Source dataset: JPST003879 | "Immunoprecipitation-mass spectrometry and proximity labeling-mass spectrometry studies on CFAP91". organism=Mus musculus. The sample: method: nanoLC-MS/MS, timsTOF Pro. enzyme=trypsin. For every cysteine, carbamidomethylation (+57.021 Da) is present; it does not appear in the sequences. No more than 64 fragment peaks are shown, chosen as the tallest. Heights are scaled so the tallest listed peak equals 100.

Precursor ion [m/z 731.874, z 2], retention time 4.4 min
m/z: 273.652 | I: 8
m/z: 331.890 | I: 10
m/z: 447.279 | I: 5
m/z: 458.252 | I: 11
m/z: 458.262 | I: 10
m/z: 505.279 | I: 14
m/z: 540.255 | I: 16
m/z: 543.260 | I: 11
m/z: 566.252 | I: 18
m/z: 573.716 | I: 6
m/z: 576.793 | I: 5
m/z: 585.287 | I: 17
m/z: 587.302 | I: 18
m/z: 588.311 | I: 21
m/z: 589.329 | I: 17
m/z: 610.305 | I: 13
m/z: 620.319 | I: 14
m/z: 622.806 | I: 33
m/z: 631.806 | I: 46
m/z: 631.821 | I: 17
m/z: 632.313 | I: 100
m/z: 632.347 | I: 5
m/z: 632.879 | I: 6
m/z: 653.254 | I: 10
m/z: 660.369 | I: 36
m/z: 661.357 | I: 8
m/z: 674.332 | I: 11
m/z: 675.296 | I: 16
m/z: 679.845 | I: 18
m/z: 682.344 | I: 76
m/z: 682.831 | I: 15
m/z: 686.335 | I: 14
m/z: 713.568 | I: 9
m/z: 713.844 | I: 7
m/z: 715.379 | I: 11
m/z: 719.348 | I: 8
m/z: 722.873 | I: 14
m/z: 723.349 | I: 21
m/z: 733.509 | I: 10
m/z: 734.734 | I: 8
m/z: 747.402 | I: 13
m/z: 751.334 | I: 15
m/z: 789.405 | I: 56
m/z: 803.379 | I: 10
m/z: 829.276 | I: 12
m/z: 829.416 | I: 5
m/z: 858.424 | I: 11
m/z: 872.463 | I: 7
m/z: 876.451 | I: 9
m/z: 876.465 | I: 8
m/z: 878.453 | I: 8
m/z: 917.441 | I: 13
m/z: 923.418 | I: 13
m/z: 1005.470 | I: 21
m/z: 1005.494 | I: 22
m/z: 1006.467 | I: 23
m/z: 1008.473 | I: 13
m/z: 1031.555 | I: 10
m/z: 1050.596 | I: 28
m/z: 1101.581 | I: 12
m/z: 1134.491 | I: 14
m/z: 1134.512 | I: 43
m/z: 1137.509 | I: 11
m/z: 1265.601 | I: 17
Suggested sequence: VTKEESEGVDTLR
How sure: 0.99
Mods: none
Molecular formula: C60H103N17O25
Calculated monoisotopic mass: 1461.7311 Da
Share of listed intensity explained: 35%
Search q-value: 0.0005
Protein: Dynein axonemal heavy chain 8 (Dnah8, Q91XQ0)
Position in protein: 1398-1410
Order taken from the database: G8-R13
Labelled peaks:
m/z: 273.652 | I: 8 = ?
m/z: 331.890 | I: 10 = ?
m/z: 447.279 | I: 5 = ?
m/z: 458.252 | I: 11 = ?
m/z: 458.262 | I: 10 = b4
m/z: 505.279 | I: 14 = ?
m/z: 540.255 | I: 16 = ?
m/z: 543.260 | I: 11 = ?
m/z: 566.252 | I: 18 = ?
m/z: 573.716 | I: 6 = ?
m/z: 576.793 | I: 5 = ?
m/z: 585.287 | I: 17 = ?
m/z: 587.302 | I: 18 = b5
m/z: 588.311 | I: 21 = ?
m/z: 589.329 | I: 17 = ?
m/z: 610.305 | I: 13 = ?
m/z: 620.319 | I: 14 = ?
m/z: 622.806 | I: 33 = y11-H2O++
m/z: 631.806 | I: 46 = ?
m/z: 631.821 | I: 17 = y11++
m/z: 632.313 | I: 100 = ?
m/z: 632.347 | I: 5 = ?
m/z: 632.879 | I: 6 = ?
m/z: 653.254 | I: 10 = ?
m/z: 660.369 | I: 36 = y6
m/z: 661.357 | I: 8 = ?
m/z: 674.332 | I: 11 = b6
m/z: 675.296 | I: 16 = ?
m/z: 679.845 | I: 18 = ?
m/z: 682.344 | I: 76 = y12++
m/z: 682.831 | I: 15 = ?
m/z: 686.335 | I: 14 = ?
m/z: 713.568 | I: 9 = ?
m/z: 713.844 | I: 7 = ?
m/z: 715.379 | I: 11 = ?
m/z: 719.348 | I: 8 = ?
m/z: 722.873 | I: 14 = prec-H2O++
m/z: 723.349 | I: 21 = prec-NH3++
m/z: 733.509 | I: 10 = ?
m/z: 734.734 | I: 8 = ?
m/z: 747.402 | I: 13 = ?
m/z: 751.334 | I: 15 = ?
m/z: 789.405 | I: 56 = y7
m/z: 803.379 | I: 10 = b7
m/z: 829.276 | I: 12 = ?
m/z: 829.416 | I: 5 = ?
m/z: 858.424 | I: 11 = y8-H2O
m/z: 872.463 | I: 7 = ?
m/z: 876.451 | I: 9 = y8
m/z: 876.465 | I: 8 = ?
m/z: 878.453 | I: 8 = ?
m/z: 917.441 | I: 13 = ?
m/z: 923.418 | I: 13 = ?
m/z: 1005.470 | I: 21 = ?
m/z: 1005.494 | I: 22 = y9
m/z: 1006.467 | I: 23 = ?
m/z: 1008.473 | I: 13 = ?
m/z: 1031.555 | I: 10 = ?
m/z: 1050.596 | I: 28 = ?
m/z: 1101.581 | I: 12 = ?
m/z: 1134.491 | I: 14 = ?
m/z: 1134.512 | I: 43 = y10
m/z: 1137.509 | I: 11 = ?
m/z: 1265.601 | I: 17 = ?